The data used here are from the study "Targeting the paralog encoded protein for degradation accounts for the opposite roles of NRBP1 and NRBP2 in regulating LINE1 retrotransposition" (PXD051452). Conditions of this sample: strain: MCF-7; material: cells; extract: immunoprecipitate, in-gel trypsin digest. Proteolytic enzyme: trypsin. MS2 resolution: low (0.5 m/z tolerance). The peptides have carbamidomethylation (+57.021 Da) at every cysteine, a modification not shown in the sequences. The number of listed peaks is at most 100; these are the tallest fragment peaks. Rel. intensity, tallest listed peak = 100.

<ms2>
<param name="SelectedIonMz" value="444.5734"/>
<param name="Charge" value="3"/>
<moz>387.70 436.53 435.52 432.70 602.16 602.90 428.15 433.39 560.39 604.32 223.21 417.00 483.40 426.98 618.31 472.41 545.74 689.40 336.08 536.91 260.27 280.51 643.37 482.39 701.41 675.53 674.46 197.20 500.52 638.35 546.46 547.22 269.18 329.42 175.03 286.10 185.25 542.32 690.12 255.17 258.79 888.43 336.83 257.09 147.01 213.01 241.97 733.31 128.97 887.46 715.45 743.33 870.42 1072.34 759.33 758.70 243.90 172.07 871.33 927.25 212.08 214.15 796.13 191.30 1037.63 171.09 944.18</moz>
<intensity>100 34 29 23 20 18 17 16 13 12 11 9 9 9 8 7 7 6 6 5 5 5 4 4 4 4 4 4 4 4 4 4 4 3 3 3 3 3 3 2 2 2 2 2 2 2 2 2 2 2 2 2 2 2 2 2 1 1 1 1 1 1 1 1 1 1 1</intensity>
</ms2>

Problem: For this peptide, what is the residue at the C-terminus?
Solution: Residue: lysine (K).

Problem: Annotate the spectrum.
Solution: 147.01 [y1] | 260.27 [y2] | 223.21 [y4^2] | 560.39 [y5] | 689.40 [y6] | 417.00 [y7^2] | 545.74 [y9^2] | 602.16 [y10^2] | 643.37 [b5] | 887.46 [b7] | 542.32 [y5-18] | 482.39 [b4-18] | 483.40 [b4-17] | 435.52 [b7-18^2]

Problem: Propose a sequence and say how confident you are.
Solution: KLEEE[Methyl]EDGKLK
Posterior probability: 85%

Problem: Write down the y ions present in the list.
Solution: y1, y2, y4, y5, y6, y7, y9 and y10.

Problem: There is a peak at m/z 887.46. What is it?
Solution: Peak m/z 887.46 -> b7: the first 7 residues (KLEEEED), charge 1+.